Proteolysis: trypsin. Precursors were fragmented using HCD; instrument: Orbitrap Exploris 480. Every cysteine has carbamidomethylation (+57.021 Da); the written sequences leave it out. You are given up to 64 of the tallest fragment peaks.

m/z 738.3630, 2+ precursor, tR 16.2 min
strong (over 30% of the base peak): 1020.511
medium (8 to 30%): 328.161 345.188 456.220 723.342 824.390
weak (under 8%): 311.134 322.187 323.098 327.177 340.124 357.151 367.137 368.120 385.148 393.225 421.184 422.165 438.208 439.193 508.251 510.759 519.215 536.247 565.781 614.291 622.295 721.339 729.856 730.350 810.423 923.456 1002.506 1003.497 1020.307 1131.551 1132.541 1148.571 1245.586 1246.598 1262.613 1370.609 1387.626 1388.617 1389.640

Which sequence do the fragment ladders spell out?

Precursor at m/z 738.3630 and 2+, hence neutral mass 1474.711 Da.

With water plus a proton (19.018) as the starting point, the y ladder from the C-terminus reads:
y2 322.187: +303.169 = a gap consistent with F + R
y3 393.225: +71.038 = A
y4 508.251: +115.026 = D
y5 622.295: +114.044 = N
y6 723.342: +101.047 = T
y7 824.390: +101.048 = T
y8 923.456: +99.066 = V
y9 1020.511: +97.055 = P
y10 1148.571: +128.060 = Q
y11 1262.613: +114.042 = N
Remaining mass between the last y ion and MH+: 213.11 = a gap consistent with G + R, or N + V

With a proton (1.007) as the starting point, the b ladder from the N-terminus reads:
b? 328.161: +327.154 = a stretch of undetermined residues
b? 456.220: +128.059 = Q

Combined: (213.11 Da)NQPVTTNDA(303.169 Da). These steps give only the mass of each gap.

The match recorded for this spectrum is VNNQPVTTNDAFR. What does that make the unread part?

213.11 = VN (calculated 213.111)
303.169 = FR (calculated 303.170)
The whole peptide comes to 1474.716 Da, against 1474.711 measured.

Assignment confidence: 99%
What each peak is: 311.13 b3-NH3, 322.19 y2, 328.16 b3, 357.15 internal-NNQ, 393.23 y3, 438.21 b4-H2O, 439.19 b4-NH3, 456.22 b4, 508.25 y4, 510.76 y9 2+, 536.25 b5-NH3, 565.78 y10-H2O 2+, 622.30 y5, 723.34 y6, 729.86 precursor-NH3 2+, 824.39 y7, 923.46 y8, 1002.51 y9-H2O, 1020.51 y9, 1131.55 y10-NH3, 1148.57 y10, 1245.59 y11-NH3, 1246.60 y11-NH3 13C, 1262.61 y11